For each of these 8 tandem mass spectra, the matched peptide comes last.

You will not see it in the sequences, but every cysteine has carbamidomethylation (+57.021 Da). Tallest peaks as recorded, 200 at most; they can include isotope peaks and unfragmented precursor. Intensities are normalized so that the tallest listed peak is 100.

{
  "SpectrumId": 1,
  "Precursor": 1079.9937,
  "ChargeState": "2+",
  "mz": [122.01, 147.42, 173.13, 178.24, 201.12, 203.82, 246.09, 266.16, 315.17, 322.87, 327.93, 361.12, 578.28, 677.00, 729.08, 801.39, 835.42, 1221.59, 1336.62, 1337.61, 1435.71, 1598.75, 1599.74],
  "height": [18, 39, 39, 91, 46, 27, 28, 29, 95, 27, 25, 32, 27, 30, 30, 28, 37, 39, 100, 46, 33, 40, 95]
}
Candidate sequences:
1. TVNMDYVDSGELSGLMYHK, probability 90%
Protein match: Protein peste-like isoform X1 (LOC113497454, A0A7E5VWV3); Residues the ladder does not order: T1-V2, M4-D5, S9-L12, S13-L15, M16-K19
Ions assigned: a2 = 173.13; b2 = 201.12; int(NM) = 246.09; y2-H2O = 266.16; b3 = 315.17; int(NMD) = 361.12; y4 = 578.28; y7 = 835.42; y11 = 1221.59; y12 = 1336.62; y13 = 1435.71; y14 = 1598.75

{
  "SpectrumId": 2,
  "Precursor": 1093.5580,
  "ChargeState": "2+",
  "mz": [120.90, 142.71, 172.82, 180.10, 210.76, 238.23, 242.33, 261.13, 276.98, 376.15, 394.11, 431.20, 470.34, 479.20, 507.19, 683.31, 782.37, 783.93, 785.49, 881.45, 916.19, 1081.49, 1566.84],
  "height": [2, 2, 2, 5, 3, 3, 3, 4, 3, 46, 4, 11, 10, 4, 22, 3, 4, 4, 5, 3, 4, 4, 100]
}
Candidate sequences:
1. LM(+15.99)DMIPQEDVNVVSEPLIK, probability 90%
Protein match: EH domain-containing protein 3 (LOC113499725, A0A7E5W7A8); Residues the ladder does not order: L1-M2, P6-V12, V13-E15, P16-K19
Ions assigned: b2 = 261.13; b3 = 376.15; int(M(+15.99)DM) = 394.11; y4 = 470.34; a4 = 479.20; b4 = 507.19; int(PQEDVN) = 683.31; y14^2 = 783.93; y7 = 785.49; y14 = 1566.84

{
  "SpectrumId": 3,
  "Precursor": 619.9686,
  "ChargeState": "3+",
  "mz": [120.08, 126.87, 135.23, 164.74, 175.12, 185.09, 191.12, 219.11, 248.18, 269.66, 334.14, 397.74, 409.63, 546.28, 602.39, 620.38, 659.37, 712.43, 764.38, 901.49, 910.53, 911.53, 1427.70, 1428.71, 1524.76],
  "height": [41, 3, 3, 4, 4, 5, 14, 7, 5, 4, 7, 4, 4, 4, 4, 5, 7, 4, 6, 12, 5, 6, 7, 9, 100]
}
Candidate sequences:
1. FADPPDWQEILSHFR, probability 99%
Residues the ladder does not order: F1-A2, P5-Q8, E9-I10, S12-F14
Ions assigned: imm(F) = 120.08; y1 = 175.12; a2 = 191.12; b2 = 219.11; b3 = 334.14; y4 = 546.28; y5 = 659.37; y7 = 901.49; y11 = 1427.70; y11 M+1 = 1428.71; y12 = 1524.76

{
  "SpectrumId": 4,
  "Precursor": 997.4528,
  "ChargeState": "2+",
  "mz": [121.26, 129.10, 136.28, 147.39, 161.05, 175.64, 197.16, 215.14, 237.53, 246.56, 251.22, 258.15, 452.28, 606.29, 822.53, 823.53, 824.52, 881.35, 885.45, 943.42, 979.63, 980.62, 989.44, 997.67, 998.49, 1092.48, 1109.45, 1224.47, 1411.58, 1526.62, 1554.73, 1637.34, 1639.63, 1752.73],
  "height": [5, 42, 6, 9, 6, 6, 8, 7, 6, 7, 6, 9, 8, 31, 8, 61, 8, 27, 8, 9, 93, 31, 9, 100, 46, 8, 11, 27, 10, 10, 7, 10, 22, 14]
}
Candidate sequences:
1. KILNDWDEVCDGCIEK, probability 90%
Protein match: Mesencephalic astrocyte-derived neurotrophic factor homolog (LOC113492134, A0A7E5VAF4); Residues the ladder does not order: K1-I2, N4-W6, E8-V9, C10-D11, G12-K16
Ions assigned: y1-H2O = 129.10; y2-H2O = 258.15; b4-NH3 = 452.28; y5 = 606.29; y7 = 881.35; b7 = 885.45; y9 = 1109.45; y10 = 1224.47; y13 = 1639.63; y14 = 1752.73

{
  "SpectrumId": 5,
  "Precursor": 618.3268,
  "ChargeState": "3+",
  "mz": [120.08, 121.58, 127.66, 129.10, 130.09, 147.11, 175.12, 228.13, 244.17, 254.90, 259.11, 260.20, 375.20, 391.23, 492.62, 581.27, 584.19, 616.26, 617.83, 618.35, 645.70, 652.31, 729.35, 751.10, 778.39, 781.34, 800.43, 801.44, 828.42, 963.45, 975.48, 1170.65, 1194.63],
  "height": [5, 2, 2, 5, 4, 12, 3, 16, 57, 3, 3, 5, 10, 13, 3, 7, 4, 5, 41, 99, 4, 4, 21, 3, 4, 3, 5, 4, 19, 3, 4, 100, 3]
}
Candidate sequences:
1. EKPM(+15.99)QVVPPVVNSGMPK, probability 90%
Protein match: Transforming acidic coiled-coil-containing protein 2-like (LOC113498922, A0A7E5W2Z2); Residues the ladder does not order: E1-V6, P8-G14
Ions assigned: y1-H2O = 129.10; y1-NH3 = 130.09; y1 = 147.11; y2 = 244.17; y3 = 375.20; y6-NH3 = 616.26; b6 = 729.35; a7 = 800.43; b7 = 828.42

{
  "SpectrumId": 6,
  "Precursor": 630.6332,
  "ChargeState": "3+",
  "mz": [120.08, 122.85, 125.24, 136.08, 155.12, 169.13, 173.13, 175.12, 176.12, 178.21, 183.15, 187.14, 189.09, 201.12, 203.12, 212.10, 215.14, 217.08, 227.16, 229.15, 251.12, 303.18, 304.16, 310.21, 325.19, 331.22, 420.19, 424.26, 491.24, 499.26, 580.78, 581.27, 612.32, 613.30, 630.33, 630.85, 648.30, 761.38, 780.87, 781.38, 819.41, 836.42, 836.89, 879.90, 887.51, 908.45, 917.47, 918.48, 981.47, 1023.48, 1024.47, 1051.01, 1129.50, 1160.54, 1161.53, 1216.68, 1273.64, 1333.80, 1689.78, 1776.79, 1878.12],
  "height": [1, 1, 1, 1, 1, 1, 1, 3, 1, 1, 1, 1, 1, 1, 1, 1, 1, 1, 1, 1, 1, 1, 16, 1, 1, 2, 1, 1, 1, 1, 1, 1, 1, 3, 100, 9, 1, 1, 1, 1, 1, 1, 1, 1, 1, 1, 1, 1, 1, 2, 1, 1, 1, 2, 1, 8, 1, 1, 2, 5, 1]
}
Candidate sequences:
1. LSEGETLHDFISEEQR, probability 99%
Protein match: 97 kDa heat shock protein isoform X1 (LOC113508321, A0A7E5X348); Residues the ladder does not order: G4-T6, S12-E14
Ions assigned: imm(F) = 120.08; a2 = 173.13; y1 = 175.12; y1 M+1 = 176.12; b2 = 201.12; y2 = 303.18; y9^2 = 580.78; y5 = 648.30; y6 = 761.38; y13^2 = 780.87; y13^2 M+1 = 781.38; y14-NH3^2 = 836.89; y15-H2O^2 = 879.90; y7 = 908.45; y8 = 1023.48; b10 = 1129.50; y9 = 1160.54; y10 = 1273.64; y14 = 1689.78; y15 = 1776.79

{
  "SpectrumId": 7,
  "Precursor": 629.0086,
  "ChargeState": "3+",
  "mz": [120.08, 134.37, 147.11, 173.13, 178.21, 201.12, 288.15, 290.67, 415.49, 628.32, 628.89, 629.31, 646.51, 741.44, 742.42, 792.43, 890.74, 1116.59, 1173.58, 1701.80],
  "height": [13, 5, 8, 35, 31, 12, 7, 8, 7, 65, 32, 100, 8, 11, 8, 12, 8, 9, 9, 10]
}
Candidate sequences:
1. SITPLSLGSMSSLHDVLK, probability 90%
Residues the ladder does not order: S1-I2, P4-L7, G8-L17
Ions assigned: y1 = 147.11; a2 = 173.13; b2 = 201.12; y15^2 = 792.43; y11 = 1173.58

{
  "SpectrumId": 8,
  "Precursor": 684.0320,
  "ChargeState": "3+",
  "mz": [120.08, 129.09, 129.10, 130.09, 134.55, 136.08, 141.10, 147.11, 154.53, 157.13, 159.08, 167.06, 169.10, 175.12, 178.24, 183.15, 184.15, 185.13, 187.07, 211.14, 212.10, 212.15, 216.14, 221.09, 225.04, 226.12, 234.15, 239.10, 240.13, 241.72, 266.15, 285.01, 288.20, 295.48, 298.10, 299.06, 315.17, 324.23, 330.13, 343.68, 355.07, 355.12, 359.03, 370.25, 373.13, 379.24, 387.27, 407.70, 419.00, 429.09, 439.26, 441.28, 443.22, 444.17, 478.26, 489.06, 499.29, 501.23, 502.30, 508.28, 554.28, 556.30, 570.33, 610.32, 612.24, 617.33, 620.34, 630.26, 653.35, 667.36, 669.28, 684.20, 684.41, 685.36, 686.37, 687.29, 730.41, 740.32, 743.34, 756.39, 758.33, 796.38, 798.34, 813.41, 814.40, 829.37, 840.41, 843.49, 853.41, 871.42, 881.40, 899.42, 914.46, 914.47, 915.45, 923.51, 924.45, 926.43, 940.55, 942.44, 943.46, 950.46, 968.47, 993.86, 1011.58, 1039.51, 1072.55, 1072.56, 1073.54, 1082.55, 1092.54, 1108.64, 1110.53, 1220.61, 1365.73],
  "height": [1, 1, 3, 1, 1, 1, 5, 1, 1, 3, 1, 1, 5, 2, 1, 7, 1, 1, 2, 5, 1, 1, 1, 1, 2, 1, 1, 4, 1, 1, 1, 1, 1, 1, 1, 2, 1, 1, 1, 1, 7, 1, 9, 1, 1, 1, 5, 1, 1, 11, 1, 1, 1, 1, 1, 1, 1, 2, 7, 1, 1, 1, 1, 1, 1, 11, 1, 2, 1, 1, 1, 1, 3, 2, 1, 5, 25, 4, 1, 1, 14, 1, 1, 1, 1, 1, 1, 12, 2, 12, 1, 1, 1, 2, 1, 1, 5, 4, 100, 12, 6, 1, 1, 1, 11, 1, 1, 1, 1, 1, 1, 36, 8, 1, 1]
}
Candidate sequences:
1. AIKGEGEEGAPAPLLDDVIR, probability 99%
Protein match: E3 ubiquitin protein ligase (LOC113491748, A0A7E5V8V6); Residues the ladder does not order: A1-I2, K3-G4, G6-E7
Ions assigned: int(AP-CO) = 141.10; a2 = 157.13; int(GE-CO) = 159.08; int(AP) = 169.10; y1 = 175.12; int(PL-CO) = 183.15; int(PL-CO) M+1 = 184.15; b2 = 185.13; int(GE) = 187.07; int(PL) = 211.14; int(PL) M+1 = 212.15; int(GAP) = 226.12; int(APA) = 240.13; int(PAP) = 266.15; y2 = 288.20; int(PLL) = 324.23; int(DDV) = 330.13; b4 = 370.25; int(PAPL) = 379.24; y3 = 387.27; b8^2 = 407.70; int(PLLD) = 439.26; b5 = 499.29; y4 = 502.30; int(PLLDD) = 554.28; y5 = 617.33; int(PLLDDV) = 653.35; y6 = 730.41; b8-H2O = 796.38; b8 = 814.40; y7 = 843.49; b9-H2O = 853.41; b9 = 871.42; y8-NH3 = 923.51; b10-H2O = 924.45; y8 = 940.55; y9 = 1011.58; b11 = 1039.51; a12 = 1082.55; b12-H2O = 1092.54; y10 = 1108.64; b12 = 1110.53; y13 = 1365.73

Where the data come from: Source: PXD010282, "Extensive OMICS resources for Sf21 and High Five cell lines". The study covers Spodoptera frugiperda and Trichoplusia ni. Proteins were digested with trypsin. The software merged each recognised isotope cluster into one peak at charge 1.